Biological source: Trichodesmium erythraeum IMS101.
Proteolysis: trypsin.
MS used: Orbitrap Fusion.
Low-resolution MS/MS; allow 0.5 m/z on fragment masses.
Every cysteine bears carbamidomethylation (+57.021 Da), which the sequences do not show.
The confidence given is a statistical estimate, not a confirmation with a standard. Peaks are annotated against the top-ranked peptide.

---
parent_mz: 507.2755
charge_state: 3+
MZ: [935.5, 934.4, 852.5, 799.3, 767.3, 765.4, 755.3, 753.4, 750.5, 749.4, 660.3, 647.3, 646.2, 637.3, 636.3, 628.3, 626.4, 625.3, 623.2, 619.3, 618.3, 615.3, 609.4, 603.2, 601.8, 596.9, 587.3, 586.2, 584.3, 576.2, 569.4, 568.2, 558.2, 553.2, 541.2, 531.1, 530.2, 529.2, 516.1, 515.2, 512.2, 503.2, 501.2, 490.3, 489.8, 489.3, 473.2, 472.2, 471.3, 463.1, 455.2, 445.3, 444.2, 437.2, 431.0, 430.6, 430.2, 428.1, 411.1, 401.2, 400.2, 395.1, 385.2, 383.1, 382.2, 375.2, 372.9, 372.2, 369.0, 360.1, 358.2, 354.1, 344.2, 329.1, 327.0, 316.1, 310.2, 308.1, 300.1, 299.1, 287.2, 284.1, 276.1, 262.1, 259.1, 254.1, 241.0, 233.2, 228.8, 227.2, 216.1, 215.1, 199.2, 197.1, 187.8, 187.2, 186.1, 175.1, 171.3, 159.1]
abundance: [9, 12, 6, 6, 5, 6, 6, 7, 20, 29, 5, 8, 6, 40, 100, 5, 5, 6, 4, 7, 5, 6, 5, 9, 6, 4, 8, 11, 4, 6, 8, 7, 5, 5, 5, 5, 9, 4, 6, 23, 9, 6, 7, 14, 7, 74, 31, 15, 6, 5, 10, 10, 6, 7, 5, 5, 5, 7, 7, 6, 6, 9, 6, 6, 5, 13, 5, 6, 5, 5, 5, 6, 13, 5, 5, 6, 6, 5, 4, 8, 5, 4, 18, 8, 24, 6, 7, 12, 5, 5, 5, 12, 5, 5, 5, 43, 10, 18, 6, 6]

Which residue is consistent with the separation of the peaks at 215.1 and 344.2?
A gap of 129.1 fits glutamate (E), residue mass 129.0.

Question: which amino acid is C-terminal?
Arginine, R.

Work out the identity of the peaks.
175.1: y1, 276.1: y2, 375.2: y3, 489.3: y4, 636.3: y5, 749.4: y6, 934.4: y8, 215.1: b2, 344.2: b3, 473.2: b4, 586.2: b5, 259.1: y2-NH3, 471.3: y4-H2O, 472.2: y4-NH3, 618.3: y5-H2O, 197.1: b2-H2O, 455.2: b4-H2O, 187.2: a2, 637.3: y5 iso1, 935.5: y8 iso1

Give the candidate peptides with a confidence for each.
TLEEIGQIFNVTR - very strong, 99%

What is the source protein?
RNA polymerase sigma factor SigA (sigA, Q10UV2), residues 346 to 358.

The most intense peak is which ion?
m/z 636.3 = y5; the last 5 residues (FNVTR), charge 1+.

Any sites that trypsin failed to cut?
Missed sites: 0.

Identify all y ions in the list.
y1, y2, y3, y4, y5, y6 and y8.